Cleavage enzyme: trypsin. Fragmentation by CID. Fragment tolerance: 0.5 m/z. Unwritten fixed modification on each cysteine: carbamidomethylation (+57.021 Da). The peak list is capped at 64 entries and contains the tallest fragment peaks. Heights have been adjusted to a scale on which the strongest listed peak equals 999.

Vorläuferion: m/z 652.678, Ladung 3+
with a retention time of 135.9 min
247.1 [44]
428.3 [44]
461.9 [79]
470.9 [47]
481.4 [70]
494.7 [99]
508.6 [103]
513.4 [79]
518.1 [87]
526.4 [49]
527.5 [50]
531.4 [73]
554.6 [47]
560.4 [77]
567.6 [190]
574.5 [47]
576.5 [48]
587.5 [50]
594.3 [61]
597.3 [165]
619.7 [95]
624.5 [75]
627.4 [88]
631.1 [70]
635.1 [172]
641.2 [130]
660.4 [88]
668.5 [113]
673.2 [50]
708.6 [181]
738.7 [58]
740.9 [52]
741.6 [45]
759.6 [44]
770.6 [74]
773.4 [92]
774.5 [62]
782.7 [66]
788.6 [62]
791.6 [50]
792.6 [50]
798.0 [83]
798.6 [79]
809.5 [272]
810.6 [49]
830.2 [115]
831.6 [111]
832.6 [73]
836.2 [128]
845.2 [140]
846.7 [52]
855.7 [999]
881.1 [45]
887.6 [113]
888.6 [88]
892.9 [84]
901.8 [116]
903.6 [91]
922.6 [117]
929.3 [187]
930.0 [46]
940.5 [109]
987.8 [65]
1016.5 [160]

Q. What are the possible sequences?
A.
1. FQHFIDDIMTNLNVIK(+8.01) | 0.99

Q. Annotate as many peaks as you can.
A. y8²⁺ 470.9, y4 481.4, b8²⁺ 508.6, y9²⁺ 527.5, b4 560.4, b9²⁺ 574.5, y5 594.3, y6 708.6, y7-H2O 791.6, y7 809.5, y7+i 810.6, b14²⁺ 845.2, b15²⁺ 901.8, y8-H2O 922.6, y8 940.5, b8 1016.5

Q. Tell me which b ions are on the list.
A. b4, b8, b9, b14 and b15.

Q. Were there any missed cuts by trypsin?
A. There are none.

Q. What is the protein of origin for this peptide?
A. Serine aminopeptidase S33 domain-containing protein (NWMN_0422, A0A0H3K6C1), residues 165 to 180.

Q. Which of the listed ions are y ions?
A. y4, y5, y6, y7, y8 and y9.